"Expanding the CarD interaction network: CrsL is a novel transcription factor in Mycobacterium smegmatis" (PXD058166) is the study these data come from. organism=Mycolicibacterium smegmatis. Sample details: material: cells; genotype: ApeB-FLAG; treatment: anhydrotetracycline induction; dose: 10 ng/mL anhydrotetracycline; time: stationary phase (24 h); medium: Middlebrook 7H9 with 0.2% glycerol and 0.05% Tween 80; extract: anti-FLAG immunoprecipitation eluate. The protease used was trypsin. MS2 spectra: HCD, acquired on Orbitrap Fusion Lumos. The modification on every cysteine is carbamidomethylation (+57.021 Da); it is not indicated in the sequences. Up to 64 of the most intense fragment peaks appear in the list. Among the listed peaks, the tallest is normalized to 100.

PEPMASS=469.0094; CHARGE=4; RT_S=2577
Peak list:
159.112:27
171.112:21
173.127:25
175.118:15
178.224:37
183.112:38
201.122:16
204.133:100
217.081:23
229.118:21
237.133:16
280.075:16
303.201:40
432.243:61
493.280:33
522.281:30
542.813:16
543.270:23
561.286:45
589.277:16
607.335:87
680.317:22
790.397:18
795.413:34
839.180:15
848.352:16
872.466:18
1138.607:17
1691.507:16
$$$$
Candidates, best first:
1. GLINTVHHLVEVEEVGK (99%)
Elemental formula: C83H137N23O26 | Calculated mass: 1872.0105 Da | Intensity explained: 71% | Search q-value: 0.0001 | Species: Mycolicibacterium smegmatis | Measured neutral mass: 1872.008 Da | Residues whose order the peaks leave open: G1-L2, N4-H7, G16-K17
Ion assignments:
204.133: y(2) +GK
303.201: y(3) +V
432.243: y(4) +E
561.286: y(5) +E
1138.607: y(10)
795.413: y(14)++
171.112: b(2) +GL
872.466: b(8)
493.280: b(9)++ +L
542.813: b(10)++ +V
607.335: b(11)++ +E
543.270: y(5)-H2O
173.127: internal TV-CO
183.112: internal TV-H2O
201.122: internal TV
229.118: internal VE
237.133: internal VH